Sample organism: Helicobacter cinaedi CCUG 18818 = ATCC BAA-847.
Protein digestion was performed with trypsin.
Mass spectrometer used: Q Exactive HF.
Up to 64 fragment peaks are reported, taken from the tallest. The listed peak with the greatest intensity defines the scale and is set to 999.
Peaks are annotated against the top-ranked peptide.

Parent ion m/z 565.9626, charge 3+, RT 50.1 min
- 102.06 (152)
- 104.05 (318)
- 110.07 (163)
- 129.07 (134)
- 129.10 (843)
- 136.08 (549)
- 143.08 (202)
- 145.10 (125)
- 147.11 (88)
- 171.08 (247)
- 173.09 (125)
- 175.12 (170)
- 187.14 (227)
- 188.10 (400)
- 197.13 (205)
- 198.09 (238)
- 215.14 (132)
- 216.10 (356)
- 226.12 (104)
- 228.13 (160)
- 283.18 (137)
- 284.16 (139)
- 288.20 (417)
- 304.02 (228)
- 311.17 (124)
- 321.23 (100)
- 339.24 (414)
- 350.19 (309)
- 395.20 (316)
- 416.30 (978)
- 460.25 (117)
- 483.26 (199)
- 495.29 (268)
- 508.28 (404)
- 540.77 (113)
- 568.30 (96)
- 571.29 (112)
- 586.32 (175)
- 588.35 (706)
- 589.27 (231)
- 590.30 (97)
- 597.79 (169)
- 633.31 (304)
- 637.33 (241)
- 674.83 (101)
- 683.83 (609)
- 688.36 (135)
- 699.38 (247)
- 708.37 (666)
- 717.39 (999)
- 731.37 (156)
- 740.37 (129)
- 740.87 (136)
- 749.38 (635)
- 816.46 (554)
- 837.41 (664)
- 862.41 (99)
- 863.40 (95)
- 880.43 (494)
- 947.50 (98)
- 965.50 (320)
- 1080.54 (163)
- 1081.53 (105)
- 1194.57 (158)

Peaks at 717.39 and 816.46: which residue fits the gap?
Taking the difference yields 99.07, in agreement with valine (V), residue mass 99.07.

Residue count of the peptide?
A total of 14 residues.

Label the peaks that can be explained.
y(1) +K 147.11 | y(3) +LR 416.30 | y(5) +GD 588.35 | y(6) +E 717.39 | y(7) +V 816.46 | y(8) +M 947.50 | b(5) 586.32 | b(6) +Y 749.38 | b(7) +M 880.43 | y(1)-H2O 129.10 | y(6)-H2O 699.38 | y(6)-H2O 2+ 350.19 | y(10)-H2O 2+ 590.30 | b(5)-H2O 568.30 | b(6)-H2O 731.37 | b(7)-H2O 862.41 | b(7)-NH3 863.40 | imm E 102.06 | imm M 104.05 | imm Y 136.08

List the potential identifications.
KIQESYMVEGDLRK
Match confidence: 99%
Next best: none in contention

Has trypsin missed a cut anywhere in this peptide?
2 found, after K1 and R13.

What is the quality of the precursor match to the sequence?
That is an error of -0.1 ppm, since the calculated m/z is 565.9627.

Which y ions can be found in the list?
y1, y3, y5, y6, y7 and y8.